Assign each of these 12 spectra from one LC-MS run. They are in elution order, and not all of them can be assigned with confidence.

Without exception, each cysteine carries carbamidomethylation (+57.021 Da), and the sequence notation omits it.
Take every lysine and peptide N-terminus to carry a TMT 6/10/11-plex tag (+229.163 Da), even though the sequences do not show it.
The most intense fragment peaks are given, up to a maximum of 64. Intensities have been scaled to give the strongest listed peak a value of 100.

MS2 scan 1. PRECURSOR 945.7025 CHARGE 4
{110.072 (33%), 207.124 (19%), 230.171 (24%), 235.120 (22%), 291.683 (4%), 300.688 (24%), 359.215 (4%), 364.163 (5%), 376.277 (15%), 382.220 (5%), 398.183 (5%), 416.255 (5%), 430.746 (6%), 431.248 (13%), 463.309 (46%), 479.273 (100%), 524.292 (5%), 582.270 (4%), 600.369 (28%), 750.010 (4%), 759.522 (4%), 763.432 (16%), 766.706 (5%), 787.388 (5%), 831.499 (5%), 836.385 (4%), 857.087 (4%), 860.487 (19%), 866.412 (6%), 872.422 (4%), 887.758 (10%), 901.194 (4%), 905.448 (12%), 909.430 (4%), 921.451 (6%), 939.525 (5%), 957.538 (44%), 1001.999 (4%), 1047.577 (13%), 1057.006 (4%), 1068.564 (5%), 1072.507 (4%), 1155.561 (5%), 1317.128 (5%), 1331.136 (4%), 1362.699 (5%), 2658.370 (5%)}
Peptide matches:
1) EKDTDSTGS[+79.9663]PDRDGM[+15.9949]QPSPHEPPYHSK via the M+1 peak, probability 55%
2) EKDTDST[+79.9663]GSPDRDGM[+15.9949]QPSPHEPPYHSK via the M+1 peak, probability 15%
3) EKDTDS[+79.9663]TGSPDRDGM[+15.9949]QPSPHEPPYHSK via the M+1 peak, probability 15%
4) EKDTDSTGSPDRDGM[+15.9949]QPS[+79.9663]PHEPPYHSK via the M+1 peak, probability 5%
Fragment ions for the leading candidate:
imm(H) 110.072
int(PH-CO) 207.124
cleaved tag 230.171
int(PH) 235.120
y(3)-H2O++ 291.683
y(3)++ 300.688
b(1) 359.215
int(PHE) 364.163
y(1) 376.277
y(4)++ 382.220
int(PYH) 398.183
b(3)++ 416.255
y(5)++ 430.746
y(5)++ M+1 431.248
y(2) 463.309
y(6)++ 479.273
b(5)++ 524.292
int(PPYHS) 582.270
y(3) 600.369
y(4) 763.432
b(11)-H3PO4++ 787.388
b(3) 831.499
b(11)++ 836.385
y(5) 860.487
y(6)-H2O 939.525
y(6) 957.538
b(5) 1047.577
y(7)-H2O 1068.564

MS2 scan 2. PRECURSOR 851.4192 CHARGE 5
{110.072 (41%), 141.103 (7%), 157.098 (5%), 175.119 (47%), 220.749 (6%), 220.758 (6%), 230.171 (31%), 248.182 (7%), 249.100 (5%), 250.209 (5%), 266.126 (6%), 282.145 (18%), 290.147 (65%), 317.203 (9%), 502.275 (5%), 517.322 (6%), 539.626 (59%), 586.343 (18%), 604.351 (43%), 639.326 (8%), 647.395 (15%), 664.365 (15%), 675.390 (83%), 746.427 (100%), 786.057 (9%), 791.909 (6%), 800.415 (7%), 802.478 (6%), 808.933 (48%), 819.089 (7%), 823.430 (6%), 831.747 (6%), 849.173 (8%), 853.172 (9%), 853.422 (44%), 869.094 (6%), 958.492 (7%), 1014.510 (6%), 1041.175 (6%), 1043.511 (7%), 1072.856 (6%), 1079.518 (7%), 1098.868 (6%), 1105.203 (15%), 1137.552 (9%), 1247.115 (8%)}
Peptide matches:
1) SVTSAAPPS[+79.9663]PATTHQHSLEEPSN[+0.9840]GIRESAPSGKDDR, probability 85%
Formula: C169[13C]8H285N50[15N]2O67P
Fragment ions:
imm(H) 110.072
y(1) 175.119
cleaved tag 230.171
int(HQ) 266.126
y(2) 290.147
b(1) 317.203
y(7)++ 502.275
b(3) 517.322
y(13)+++ 539.626
b(4)-H2O 586.343
b(4) 604.351
y(16)+++ 639.326
a(5) 647.395
b(5) 675.390
b(6) 746.427
y(13)-NH3++ 800.415
y(13)++ 808.933
y(16)++ 958.492
y(21)-H2O++ 1247.115

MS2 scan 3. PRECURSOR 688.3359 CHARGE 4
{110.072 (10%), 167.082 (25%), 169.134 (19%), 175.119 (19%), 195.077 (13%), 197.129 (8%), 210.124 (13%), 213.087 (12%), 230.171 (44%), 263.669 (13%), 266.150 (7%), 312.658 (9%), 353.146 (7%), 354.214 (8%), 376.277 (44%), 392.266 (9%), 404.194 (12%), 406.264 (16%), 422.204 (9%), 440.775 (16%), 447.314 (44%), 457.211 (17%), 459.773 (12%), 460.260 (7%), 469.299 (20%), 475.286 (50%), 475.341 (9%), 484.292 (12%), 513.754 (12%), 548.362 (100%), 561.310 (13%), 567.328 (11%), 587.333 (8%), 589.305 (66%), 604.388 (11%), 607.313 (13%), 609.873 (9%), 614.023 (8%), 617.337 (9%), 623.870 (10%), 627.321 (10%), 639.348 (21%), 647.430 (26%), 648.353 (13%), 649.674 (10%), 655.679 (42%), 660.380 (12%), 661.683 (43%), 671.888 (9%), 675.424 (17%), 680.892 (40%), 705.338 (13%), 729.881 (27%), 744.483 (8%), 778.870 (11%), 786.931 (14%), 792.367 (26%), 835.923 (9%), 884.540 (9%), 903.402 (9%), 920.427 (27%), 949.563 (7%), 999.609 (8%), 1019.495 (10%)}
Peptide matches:
1) KSHS[+79.9663]SPS[+79.9663]LNPDAS[+79.9663]PVTAK, probability 55%
2) KSHSS[+79.9663]PS[+79.9663]LNPDAS[+79.9663]PVTAK, probability 30%
3) KSHS[+79.9663]S[+79.9663]PSLNPDAS[+79.9663]PVTAK, probability 10%
Fragment ions for the leading candidate:
imm(H) 110.072
cleaved tag 230.171
y(1) 376.277
b(3)++ 406.264
b(4)-H3PO4++ 440.775
y(2) 447.314
b(5)-H3PO4++ 484.292
y(3) 548.362
y(4) 647.430
b(9)-H3PO4++ 729.881
y(5) 744.483
b(9)++ 778.870
b(11)-H3PO4++ 835.923
y(7)-H3PO4 884.540
b(12)++ 920.427

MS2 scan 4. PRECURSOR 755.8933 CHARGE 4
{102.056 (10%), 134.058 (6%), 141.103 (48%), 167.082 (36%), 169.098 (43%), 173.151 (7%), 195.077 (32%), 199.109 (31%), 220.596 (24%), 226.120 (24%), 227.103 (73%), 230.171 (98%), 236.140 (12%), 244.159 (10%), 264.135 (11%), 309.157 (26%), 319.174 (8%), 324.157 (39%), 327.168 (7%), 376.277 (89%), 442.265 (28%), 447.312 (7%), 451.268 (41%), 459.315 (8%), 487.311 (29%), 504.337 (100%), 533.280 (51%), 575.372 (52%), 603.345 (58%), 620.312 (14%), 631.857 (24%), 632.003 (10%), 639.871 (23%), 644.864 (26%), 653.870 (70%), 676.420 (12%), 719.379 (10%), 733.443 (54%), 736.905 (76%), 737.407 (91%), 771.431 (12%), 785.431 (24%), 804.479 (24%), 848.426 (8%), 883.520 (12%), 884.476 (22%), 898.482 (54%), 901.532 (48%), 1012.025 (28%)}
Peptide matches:
1) T[+79.9663]SN[+0.9840]SVEKTPSPPEPEPAGTAQK, probability 90%
Formula: C119[13C]12H214N28[15N]3O47P
Fragment ions:
imm(E) 102.056
int(PA-CO) 141.103
int(PA) 169.098
int(TP) 199.109
int(PAG) 226.120
int(PE) 227.103
cleaved tag 230.171
y(2)-NH3++ 244.159
int(PPE) 324.157
int(PAGT) 327.168
y(1) 376.277
y(7)-H2O++ 442.265
y(7)++ 451.268
int(KT) 459.315
y(2)-NH3 487.311
y(2) 504.337
y(3) 575.372
b(8)-H3PO4++ 644.864
y(4) 676.420
y(5) 733.443
b(10)-H3PO4++ 736.905
b(10)-H3PO4++ M+1 737.407
b(11)-H3PO4++ 785.431
y(6) 804.479
y(7)-H2O 883.520
b(13)-H3PO4++ 898.482
y(7) 901.532

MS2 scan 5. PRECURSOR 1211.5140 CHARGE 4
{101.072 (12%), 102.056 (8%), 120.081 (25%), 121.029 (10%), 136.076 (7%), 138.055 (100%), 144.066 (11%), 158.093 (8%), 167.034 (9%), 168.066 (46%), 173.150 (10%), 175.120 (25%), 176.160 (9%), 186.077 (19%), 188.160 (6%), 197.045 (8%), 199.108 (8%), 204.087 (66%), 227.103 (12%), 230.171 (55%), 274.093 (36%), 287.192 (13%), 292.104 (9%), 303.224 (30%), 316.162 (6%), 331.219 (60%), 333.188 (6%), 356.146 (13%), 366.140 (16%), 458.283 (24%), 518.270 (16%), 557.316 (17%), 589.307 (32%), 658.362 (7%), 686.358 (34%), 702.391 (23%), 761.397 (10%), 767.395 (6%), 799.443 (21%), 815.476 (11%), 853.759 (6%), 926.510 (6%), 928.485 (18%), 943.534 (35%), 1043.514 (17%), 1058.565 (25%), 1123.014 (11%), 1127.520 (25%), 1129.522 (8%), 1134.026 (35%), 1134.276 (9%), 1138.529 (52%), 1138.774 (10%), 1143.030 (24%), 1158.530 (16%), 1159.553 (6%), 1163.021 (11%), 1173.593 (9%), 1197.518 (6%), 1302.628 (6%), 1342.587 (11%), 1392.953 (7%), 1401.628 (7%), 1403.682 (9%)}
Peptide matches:
1) TPEELEDDS[+79.9663]DFEQEDYDVRS[+79.9663]RTS[+79.9663]VQTEDDQLIAGQSAR, probability 15%
2) TPEELEDDS[+79.9663]DFEQEDYDVRSRT[+79.9663]S[+79.9663]VQTEDDQLIAGQSAR, probability 10%
3) TPEELEDDS[+79.9663]DFEQEDYDVRS[+79.9663]RT[+79.9663]SVQTEDDQLIAGQSAR, probability 10%
4) TPEELEDDS[+79.9663]DFEQEDY[+79.9663]DVRSRTS[+79.9663]VQTEDDQLIAGQSAR, probability 10%
Fragment ions for the leading candidate:
imm(Q) 101.072
imm(E) 102.056
imm(F) 120.081
imm(Y) 136.076
y(1)-NH3 158.093
y(1) 175.120
cleaved tag 230.171
a(1) 303.224
y(3)-NH3 316.162
b(1) 331.219
y(3) 333.188
int(PEE) 356.146
y(5) 518.270
b(3) 557.316
y(6) 589.307
a(4) 658.362
b(4) 686.358
y(7) 702.391
b(5) 799.443
y(8) 815.476
y(9)-NH3 926.510
b(6) 928.485
y(9) 943.534
b(7) 1043.514
y(10) 1058.565
b(8) 1158.530
y(11) 1173.593
y(12) 1302.628
b(10)-H3PO4 1342.587
y(13) 1403.682

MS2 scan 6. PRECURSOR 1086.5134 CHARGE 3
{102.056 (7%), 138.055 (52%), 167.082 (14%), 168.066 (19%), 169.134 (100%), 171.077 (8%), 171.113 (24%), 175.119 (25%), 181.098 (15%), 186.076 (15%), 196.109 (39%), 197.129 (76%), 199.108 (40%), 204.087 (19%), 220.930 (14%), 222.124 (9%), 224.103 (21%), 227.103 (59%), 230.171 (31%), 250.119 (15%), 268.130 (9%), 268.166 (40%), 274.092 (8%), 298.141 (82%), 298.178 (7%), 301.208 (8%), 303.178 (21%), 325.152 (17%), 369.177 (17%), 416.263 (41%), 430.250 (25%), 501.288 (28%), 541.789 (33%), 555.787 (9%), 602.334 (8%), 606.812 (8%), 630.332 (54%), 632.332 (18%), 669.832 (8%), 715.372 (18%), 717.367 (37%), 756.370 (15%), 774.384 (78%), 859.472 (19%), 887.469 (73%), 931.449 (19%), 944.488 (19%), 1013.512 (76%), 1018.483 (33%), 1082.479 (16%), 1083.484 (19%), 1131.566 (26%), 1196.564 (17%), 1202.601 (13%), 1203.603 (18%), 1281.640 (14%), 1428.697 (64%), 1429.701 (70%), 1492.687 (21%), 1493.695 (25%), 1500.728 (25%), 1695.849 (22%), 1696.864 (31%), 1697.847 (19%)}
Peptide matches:
1) AEAESGLGS[+79.9663]PTSTPVAPEALSSEM[+15.9949]SELGAR via the M+1 peak, probability 95%
Formula: C129[13C]4H220N34[15N]O55PS; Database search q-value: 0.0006
Fragment ions:
imm(E) 102.056
y(1) 175.119
cleaved tag 230.171
int(PVA) 268.166
int(APE) 298.141
int(TPV) 298.178
b(1) 301.208
y(3) 303.178
int(APEA) 369.177
y(4) 416.263
b(2) 430.250
b(3) 501.288
a(4) 602.334
b(4) 630.332
y(6) 632.332
y(7)-CH4SO 715.372
b(5) 717.367
b(6)-H2O 756.370
b(6) 774.384
a(7) 859.472
b(7) 887.469
y(9)-CH4SO 931.449
b(8) 944.488
b(9)-H3PO4 1013.512
y(10)-CH4SO 1018.483
y(10) 1082.479
y(10) M+1 1083.484
y(11)-CH4SO 1131.566
y(12)-CH4SO 1202.601
y(12)-CH4SO M+1 1203.603
y(14)-CH4SO 1428.697
y(14)-CH4SO M+1 1429.701
y(14) 1492.687
y(14) M+1 1493.695
y(17)-CH4SO 1695.849
y(17)-CH4SO M+1 1696.864

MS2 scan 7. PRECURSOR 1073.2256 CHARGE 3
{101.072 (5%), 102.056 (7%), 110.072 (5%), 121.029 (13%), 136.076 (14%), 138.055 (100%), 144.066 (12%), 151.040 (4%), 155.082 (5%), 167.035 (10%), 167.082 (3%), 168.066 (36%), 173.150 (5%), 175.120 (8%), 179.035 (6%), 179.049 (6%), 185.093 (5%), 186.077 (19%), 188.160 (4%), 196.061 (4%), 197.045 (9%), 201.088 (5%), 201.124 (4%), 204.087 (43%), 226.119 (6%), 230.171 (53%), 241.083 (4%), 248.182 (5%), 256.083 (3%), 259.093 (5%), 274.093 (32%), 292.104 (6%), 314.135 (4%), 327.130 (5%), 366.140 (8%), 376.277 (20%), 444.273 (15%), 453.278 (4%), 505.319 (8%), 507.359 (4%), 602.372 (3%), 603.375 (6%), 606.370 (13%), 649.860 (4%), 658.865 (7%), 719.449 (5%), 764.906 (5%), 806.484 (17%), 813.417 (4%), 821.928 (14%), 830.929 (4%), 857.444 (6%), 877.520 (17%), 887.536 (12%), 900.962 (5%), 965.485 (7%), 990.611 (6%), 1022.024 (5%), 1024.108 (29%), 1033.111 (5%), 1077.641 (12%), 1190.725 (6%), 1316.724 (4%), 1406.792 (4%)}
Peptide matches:
1) SSKGSPTGS[+79.9663]SPN[+0.9840]NASELSLASLTEK, probability 75%
2) SSKGSPTGS[+79.9663]SPNN[+0.9840]ASELSLASLTEK, probability 15%
Fragment ions for the leading candidate:
imm(E) 102.056
cleaved tag 230.171
int(PN[+0.9840]N) 327.130
y(1) 376.277
b(5)-H2O++ 444.273
b(5)++ 453.278
y(2) 505.319
y(3) 606.370
b(10)-H3PO4++ 658.865
y(4) 719.449
b(12)-H3PO4++ 764.906
y(5) 806.484
b(13)-H3PO4++ 821.928
b(14)-H3PO4++ 857.444
y(6) 877.520
b(5)-H2O 887.536
b(15)-H3PO4++ 900.962
b(16)-H3PO4++ 965.485
y(7) 990.611
b(17)-H3PO4++ 1022.024
y(8) 1077.641
y(9) 1190.725
b(10)-H3PO4 1316.724
y(11) 1406.792

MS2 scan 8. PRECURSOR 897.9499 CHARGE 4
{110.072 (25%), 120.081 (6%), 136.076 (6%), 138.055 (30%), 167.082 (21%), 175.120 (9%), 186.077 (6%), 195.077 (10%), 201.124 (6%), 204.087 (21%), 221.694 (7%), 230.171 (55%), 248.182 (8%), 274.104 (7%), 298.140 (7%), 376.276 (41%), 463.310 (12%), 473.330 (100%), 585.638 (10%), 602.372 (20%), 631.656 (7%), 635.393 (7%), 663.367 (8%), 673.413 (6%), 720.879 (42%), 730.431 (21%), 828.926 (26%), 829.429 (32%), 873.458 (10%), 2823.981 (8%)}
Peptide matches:
1) KNFTFNDDFS[+79.9663]PSSTSSADLSGLGAEPK via the M+2 peak, probability 80%
Fragment ions:
imm(F) 120.081
int(LS) 201.124
cleaved tag 230.171
int(SAD) 274.104
int(AEP) 298.140
y(1) 376.276
y(2) 473.330
y(3) 602.372
b(7)++ 663.367
y(4) 673.413
b(8)++ 720.879
y(5) 730.431
b(10)-H3PO4++ 828.926
b(10)-H3PO4++ M+1 829.429

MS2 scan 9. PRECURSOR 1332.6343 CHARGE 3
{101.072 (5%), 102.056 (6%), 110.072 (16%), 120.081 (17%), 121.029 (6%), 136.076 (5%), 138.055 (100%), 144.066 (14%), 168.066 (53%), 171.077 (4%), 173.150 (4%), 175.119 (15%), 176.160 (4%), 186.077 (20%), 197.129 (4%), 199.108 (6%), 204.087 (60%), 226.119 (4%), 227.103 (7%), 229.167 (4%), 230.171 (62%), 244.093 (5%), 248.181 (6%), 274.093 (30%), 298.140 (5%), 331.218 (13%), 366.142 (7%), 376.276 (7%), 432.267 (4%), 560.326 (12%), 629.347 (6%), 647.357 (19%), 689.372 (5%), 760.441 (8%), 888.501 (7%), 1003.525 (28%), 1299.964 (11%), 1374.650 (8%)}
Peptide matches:
1) TTQSLQDFPVADS[+79.9663]EEEAEEEFQKELSQWR via the M+1 peak, probability 70%
2) TTQSLQDFPVADSEEEAEEEFQKELS[+79.9663]QWR via the M+1 peak, probability 15%
3) TTQSLQDFPVADS[+79.9663]EEEAEEEFQ[+0.9840]KELSQWR, probability 5%
Fragment ions for the leading candidate:
imm(Q) 101.072
imm(E) 102.056
imm(F) 120.081
y(1) 175.119
cleaved tag 230.171
b(1) 331.218
b(2) 432.267
b(3) 560.326
b(4)-H2O 629.347
b(4) 647.357
y(5) 689.372
b(5) 760.441
b(6) 888.501
b(7) 1003.525

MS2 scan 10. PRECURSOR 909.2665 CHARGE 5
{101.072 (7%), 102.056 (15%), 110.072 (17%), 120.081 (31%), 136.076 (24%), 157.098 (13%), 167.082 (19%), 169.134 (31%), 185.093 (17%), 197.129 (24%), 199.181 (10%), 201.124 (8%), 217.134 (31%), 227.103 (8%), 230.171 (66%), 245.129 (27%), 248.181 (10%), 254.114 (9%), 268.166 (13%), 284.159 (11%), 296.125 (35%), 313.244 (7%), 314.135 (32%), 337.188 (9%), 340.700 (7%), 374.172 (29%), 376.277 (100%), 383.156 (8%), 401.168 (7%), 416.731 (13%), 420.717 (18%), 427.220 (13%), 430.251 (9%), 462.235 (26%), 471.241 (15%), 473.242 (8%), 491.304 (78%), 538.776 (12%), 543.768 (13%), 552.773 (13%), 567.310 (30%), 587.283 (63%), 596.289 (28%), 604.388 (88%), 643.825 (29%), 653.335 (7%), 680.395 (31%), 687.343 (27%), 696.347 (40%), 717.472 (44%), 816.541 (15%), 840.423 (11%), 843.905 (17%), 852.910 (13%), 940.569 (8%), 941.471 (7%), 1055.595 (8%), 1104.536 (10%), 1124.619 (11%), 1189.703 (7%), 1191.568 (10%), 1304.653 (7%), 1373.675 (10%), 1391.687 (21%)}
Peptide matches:
1) AEHICTYSLSPSELPVASVEKDSPES[+79.9663]PFEVIIDK via the M+1 peak, probability 35%
2) AEHICTYSLSPSELPVASVEKDS[+79.9663]PESPFEVIIDK via the M+1 peak, probability 30%
3) AEHICTYSLSPS[+79.9663]ELPVASVEKDSPESPFEVIIDK via the M+1 peak, probability 10%
4) AEHICTYSLSPSELPVAS[+79.9663]VEKDSPESPFEVIIDK via the M+1 peak, probability 10%
Fragment ions for the leading candidate:
imm(E) 102.056
imm(H) 110.072
imm(F) 120.081
imm(Y) 136.076
int(SP-CO) 157.098
int(SP-H2O) 167.082
int(PV-CO) 169.134
int(SP) 185.093
int(PV) 197.129
int(SL) 201.124
int(PF-CO) 217.134
int(PE) 227.103
cleaved tag 230.171
int(PF) 245.129
int(PVA) 268.166
b(3)++ 284.159
int(PSE-H2O) 296.125
int(PSE) 314.135
b(4)++ 340.700
int(PFE) 374.172
y(1) 376.277
int(SPSE) 401.168
b(5)++ 420.717
int(PSEL) 427.220
b(2) 430.251
b(6)-H2O++ 462.235
b(6)++ 471.241
int(PFEV) 473.242
y(2) 491.304
b(7)-H2O++ 543.768
b(7)++ 552.773
b(3) 567.310
b(8)-H2O++ 587.283
b(8)++ 596.289
y(3) 604.388
b(9)-H2O++ 643.825
b(4) 680.395
b(10)-H2O++ 687.343
b(10)++ 696.347
y(4) 717.472
y(5) 816.541
b(5) 840.423
b(13)-H2O++ 843.905
b(13)++ 852.910
b(6) 941.471
b(7) 1104.536
y(8) 1189.703
b(8) 1191.568
b(9) 1304.653
b(10)-H2O 1373.675
b(10) 1391.687

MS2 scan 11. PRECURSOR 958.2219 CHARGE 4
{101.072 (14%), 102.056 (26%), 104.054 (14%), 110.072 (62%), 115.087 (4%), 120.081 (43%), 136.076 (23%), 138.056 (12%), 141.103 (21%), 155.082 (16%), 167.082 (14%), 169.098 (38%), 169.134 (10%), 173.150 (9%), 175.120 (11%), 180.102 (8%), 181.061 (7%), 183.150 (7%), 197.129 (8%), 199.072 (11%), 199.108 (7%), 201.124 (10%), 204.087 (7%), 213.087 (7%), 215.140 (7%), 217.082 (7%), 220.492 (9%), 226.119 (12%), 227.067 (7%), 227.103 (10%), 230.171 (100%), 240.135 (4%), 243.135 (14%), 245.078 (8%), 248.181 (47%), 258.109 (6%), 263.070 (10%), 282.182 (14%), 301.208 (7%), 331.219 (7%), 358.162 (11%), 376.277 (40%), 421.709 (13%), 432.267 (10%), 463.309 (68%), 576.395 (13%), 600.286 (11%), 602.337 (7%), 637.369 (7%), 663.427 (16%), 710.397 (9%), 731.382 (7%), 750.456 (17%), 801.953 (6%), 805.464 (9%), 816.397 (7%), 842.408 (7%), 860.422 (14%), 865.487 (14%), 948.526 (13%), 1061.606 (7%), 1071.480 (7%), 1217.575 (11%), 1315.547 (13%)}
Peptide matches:
1) TTT[+79.9663]SEELEDMLESGNPAIFASGIIM[+15.9949]DSSISK via the M+2 peak, probability 35%
2) TTTS[+79.9663]EELEDMLESGNPAIFASGIIM[+15.9949]DSSISK via the M+2 peak, probability 25%
3) TTT[+79.9663]SEELEDM[+15.9949]LESGNPAIFASGIIMDSSISK via the M+2 peak, probability 15%
Fragment ions for the leading candidate:
imm(E) 102.056
imm(M) 104.054
imm(F) 120.081
cleaved tag 230.171
int(PAI) 282.182
b(1) 331.219
int(LED) 358.162
y(1) 376.277
b(2) 432.267
y(2) 463.309
y(3) 576.395
b(4)-H3PO4 602.337
y(4) 663.427
b(5)-H3PO4 731.382
y(5) 750.456
b(6)-H3PO4 860.422
y(6) 865.487
y(7)-CH4SO 948.526
y(8)-CH4SO 1061.606
b(7) 1071.480
b(9)-H3PO4 1217.575
b(9) 1315.547

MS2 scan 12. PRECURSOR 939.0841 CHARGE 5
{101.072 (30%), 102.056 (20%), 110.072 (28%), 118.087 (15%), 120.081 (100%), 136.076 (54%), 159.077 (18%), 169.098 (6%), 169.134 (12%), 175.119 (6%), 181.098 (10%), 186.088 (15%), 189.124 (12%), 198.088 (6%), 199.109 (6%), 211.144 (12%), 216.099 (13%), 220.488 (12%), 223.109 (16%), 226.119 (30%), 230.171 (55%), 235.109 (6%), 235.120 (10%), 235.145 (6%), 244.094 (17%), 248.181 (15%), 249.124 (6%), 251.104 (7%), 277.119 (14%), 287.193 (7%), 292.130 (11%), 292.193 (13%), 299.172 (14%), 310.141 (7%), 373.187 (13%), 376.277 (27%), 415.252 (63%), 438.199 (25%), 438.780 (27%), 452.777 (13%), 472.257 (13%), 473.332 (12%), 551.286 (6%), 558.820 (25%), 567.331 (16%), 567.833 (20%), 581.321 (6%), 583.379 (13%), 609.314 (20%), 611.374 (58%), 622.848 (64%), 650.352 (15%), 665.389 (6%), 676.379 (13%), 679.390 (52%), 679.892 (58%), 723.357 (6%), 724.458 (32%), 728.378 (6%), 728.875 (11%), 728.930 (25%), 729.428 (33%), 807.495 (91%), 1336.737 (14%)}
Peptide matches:
1) GQPVLT[+79.9663]PPDQLVIANIDQSDFEGFSYVNPQFVHPILQSAV via the M+2 peak, probability 60%
Fragment ions:
imm(Q) 101.072
imm(E) 102.056
imm(H) 110.072
y(1) 118.087
imm(F) 120.081
imm(Y) 136.076
y(2) 189.124
cleaved tag 230.171
b(1) 287.193
int(GFS) 292.130
int(IAN) 299.172
int(PPD) 310.141
int(PQF) 373.187
b(2) 415.252
int(PPDQ) 438.199
int(PQFV) 472.257
int(PPDQL) 551.286
a(4) 583.379
int(PQFVH) 609.314
b(4) 611.374
int(PPDQLV) 650.352
b(5) 724.458
b(6)-H3PO4 807.495

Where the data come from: organism=Mus musculus. Urea lysis, trypsin digestion, TMT 6/10-plex labelling, pTyr IP plus IMAC, pSer/pThr motif IP, high-pH fractionation, Fe-NTA; nanoLC-MS/MS on Q Exactive Plus/HF-X Orbitrap, HCD. Conditions of this sample: method: TMT labelled, phosphopeptide enrichment, LC-MS/MS. Digestion was done with trypsin. Acquired with HCD fragmentation.